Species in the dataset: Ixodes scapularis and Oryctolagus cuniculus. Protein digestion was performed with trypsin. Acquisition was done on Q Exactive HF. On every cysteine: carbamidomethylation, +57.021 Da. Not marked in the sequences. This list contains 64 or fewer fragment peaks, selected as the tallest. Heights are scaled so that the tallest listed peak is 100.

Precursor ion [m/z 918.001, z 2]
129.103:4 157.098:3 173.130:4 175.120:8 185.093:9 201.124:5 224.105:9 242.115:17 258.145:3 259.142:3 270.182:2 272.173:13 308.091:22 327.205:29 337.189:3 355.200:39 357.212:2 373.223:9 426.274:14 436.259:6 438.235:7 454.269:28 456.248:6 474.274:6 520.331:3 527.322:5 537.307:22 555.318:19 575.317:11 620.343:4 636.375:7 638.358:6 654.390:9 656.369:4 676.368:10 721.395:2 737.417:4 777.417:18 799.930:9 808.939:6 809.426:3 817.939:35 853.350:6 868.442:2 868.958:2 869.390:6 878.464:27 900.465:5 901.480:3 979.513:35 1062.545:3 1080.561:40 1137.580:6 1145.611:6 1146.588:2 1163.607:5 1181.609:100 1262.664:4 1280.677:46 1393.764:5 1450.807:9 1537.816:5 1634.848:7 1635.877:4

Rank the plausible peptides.
VTPSGLVTTTTTTTTTPR (0.99)

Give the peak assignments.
[(157.098, "internal-PS-CO"), (173.130, "a2"), (175.120, "y1"), (185.093, "internal-PS"), (201.124, "b2"), (224.105, "internal-PSG-H2O"), (242.115, "internal-PSG"), (258.145, "internal-SGL"), (270.182, "a3"), (272.173, "y2"), (355.200, "internal-PSGL"), (373.223, "y3"), (454.269, "internal-PSGLV"), (474.274, "y4"), (527.322, "a6"), (537.307, "b6-H2O"), (555.318, "b6"), (575.317, "y5"), (636.375, "b7-H2O"), (654.390, "b7"), (676.368, "y6"), (737.417, "b8-H2O"), (777.417, "y7"), (808.939, "y16-H2O++"), (809.426, "y16-NH3++"), (817.939, "y16++"), (878.464, "y8"), (979.513, "y9"), (1062.545, "y10-H2O"), (1080.561, "y10"), (1163.607, "y11-H2O"), (1181.609, "y11"), (1262.664, "y12-H2O"), (1280.677, "y12"), (1393.764, "y13"), (1537.816, "y15")]

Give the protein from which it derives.
Heat shock protein, putative (IscW_ISCW023475, B7QJZ5, Ixodes scapularis), residues 48 to 65.

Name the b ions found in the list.
b2, b6 and b7.